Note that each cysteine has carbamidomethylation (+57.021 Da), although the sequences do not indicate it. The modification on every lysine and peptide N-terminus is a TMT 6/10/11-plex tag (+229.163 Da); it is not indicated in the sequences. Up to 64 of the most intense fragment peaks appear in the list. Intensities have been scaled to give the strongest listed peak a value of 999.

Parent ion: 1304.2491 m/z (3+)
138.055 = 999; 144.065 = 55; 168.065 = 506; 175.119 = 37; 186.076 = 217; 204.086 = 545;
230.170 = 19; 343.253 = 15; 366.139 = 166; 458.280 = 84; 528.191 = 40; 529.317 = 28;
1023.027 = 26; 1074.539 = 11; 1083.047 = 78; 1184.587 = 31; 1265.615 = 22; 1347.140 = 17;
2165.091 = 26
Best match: LDAPTNLQFVN[+1946.6873]ETDR isolated at M+2
Probability correct: 90%
Mods: an N-glycan of composition HexNAc4Hex7 on N11 | Calculated mass: 3907.6930 Da | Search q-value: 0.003 | Organism: Mus musculus | Neutral mass: 3909.725 Da (M+2 peak) | Order taken from the database: P4-D14
Assignments: 138.06 = HexNAc fragment oxonium, 144.07 = HexNAc fragment oxonium, 168.07 = HexNAc-2H2O oxonium, 175.12 = y1, 186.08 = HexNAc-H2O oxonium, 204.09 = HexNAc oxonium, 230.17 = intact tag, 343.25 = b1, 366.14 = HexHexNAc oxonium, 458.28 = b2, 528.19 = Hex2HexNAc oxonium, 529.32 = b3, 1083.05 = Y1^2, 1184.59 = Y2^2, 1265.62 = Y3^2, 2165.09 = Y1

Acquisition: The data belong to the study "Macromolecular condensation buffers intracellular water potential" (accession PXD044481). The sample is from Mus musculus. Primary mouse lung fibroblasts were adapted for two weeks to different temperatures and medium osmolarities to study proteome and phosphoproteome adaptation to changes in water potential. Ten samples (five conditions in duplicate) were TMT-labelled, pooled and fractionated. Sample conditions: material: primary lung fibroblasts; tmt channels: control, hypoosmotic, hyperosmotic, low temperature, high temperature (duplicates) mixed in one run. Enzyme: trypsin. Data were collected with HCD fragmentation on Q Exactive.